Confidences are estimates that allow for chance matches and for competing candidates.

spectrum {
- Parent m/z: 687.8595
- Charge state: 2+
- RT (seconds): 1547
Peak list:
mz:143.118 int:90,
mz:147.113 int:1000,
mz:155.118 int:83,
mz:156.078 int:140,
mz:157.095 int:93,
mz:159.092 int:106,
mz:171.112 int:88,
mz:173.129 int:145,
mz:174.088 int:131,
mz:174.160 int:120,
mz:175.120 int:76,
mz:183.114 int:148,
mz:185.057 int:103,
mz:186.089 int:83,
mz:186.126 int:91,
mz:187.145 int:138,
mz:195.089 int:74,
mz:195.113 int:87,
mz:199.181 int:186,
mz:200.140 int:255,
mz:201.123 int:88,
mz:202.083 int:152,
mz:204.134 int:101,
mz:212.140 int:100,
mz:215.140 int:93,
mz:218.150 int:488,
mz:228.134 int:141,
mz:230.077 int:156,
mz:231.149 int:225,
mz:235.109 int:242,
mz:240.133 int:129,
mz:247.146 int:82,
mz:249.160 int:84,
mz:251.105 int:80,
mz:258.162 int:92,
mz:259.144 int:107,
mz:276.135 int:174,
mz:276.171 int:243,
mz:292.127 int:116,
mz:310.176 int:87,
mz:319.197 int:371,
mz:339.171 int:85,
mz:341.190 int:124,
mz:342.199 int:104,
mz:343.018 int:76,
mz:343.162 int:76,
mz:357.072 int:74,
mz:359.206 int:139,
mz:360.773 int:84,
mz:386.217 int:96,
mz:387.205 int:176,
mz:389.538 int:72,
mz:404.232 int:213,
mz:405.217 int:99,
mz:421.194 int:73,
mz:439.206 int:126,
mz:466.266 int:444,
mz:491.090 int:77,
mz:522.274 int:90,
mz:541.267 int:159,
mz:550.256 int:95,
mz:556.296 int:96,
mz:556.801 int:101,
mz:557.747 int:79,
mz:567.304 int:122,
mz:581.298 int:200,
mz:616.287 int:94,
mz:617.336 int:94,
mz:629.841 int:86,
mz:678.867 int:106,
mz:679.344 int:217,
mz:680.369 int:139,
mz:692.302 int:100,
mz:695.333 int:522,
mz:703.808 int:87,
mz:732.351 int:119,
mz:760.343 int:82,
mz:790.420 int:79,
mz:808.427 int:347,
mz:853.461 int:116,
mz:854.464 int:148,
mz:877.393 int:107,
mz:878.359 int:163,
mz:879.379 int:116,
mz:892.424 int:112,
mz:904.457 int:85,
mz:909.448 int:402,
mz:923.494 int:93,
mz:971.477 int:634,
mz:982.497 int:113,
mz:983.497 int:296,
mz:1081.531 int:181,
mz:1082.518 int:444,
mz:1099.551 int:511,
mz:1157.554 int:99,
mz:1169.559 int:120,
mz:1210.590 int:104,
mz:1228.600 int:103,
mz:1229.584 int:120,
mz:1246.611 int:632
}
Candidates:
1. KFQYINDFTAK - 0.99
Mods: none
Bond coverage: 10 of 10
Neutral mass: 1373.704 Da
Labelled peaks:
  147.11 y(1)
  200.14 y(2)-H2O
  201.12 y(2)-NH3
  202.08 internal-ND-CO
  218.15 y(2)
  228.13 internal-IN
  230.08 internal-ND
  258.16 b(2)-H2O
  259.14 b(2)-NH3
  276.14 internal-FQ
  276.17 b(2)
  292.13 internal-QY
  319.20 y(3)
  339.17 y(6)-H2O++
  343.16 internal-IND
  386.22 b(3)-H2O
  387.21 b(3)-NH3
  404.23 b(3)
  466.27 y(4)
  541.27 y(9)-H2O++
  550.26 b(4)-NH3
  581.30 y(5)
  679.34 prec-NH3++
  680.37 b(5)
  695.33 y(6)
  790.42 y(7)-H2O
  808.43 y(7)
  892.42 b(7)-NH3
  909.45 b(7)
  971.48 y(8)
  1081.53 y(9)-H2O
  1082.52 y(9)-NH3
  1099.55 y(9)
  1157.55 b(9)
  1210.59 b(10)-H2O
  1228.60 b(10)
  1229.58 y(10)-NH3
  1246.61 y(10)

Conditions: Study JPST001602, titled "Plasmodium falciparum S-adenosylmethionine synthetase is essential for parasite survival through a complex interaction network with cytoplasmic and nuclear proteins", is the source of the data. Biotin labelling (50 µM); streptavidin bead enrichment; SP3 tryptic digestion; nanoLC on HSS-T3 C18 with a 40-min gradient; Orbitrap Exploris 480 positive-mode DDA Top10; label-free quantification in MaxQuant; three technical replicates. Conditions of this sample: organism: Plasmodium falciparum; strain: NF54; extract: streptavidin pull-down of biotinylated proteins; method: nanoLC-MS/MS Orbitrap Exploris 480 DDA positive mode. The peptides result from digestion with trypsin. Ion dissociation was performed by HCD.